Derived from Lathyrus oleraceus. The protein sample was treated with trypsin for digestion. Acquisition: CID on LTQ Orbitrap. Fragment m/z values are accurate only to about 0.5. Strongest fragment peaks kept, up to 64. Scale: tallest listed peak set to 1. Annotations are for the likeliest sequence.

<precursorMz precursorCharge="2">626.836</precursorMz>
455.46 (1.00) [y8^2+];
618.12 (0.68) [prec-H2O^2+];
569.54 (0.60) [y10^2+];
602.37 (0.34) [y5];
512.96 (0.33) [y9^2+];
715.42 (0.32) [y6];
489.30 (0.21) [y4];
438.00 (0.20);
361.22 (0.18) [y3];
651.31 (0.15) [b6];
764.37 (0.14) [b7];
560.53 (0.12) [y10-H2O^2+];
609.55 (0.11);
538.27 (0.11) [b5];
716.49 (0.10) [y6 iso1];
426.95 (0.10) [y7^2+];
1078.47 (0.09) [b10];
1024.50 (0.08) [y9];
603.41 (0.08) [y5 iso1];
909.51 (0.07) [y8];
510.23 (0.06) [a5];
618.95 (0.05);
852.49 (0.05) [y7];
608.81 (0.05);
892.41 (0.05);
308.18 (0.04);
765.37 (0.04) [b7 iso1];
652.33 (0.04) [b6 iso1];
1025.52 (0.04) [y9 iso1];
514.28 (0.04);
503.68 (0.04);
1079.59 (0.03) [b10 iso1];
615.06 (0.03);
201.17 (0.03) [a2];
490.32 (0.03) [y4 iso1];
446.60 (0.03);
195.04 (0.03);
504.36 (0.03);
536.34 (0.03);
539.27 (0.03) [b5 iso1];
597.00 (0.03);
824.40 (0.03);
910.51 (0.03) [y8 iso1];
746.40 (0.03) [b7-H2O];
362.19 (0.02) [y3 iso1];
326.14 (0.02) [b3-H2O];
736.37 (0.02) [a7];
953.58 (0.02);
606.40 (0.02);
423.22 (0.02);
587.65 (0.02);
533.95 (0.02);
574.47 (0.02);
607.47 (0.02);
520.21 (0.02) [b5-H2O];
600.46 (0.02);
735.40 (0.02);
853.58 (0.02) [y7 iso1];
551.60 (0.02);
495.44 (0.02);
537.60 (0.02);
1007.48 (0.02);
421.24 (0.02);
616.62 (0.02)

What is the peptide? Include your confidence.
DIDGHLLKGER
How sure: almost certain

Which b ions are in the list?
b5, b6, b7 and b10.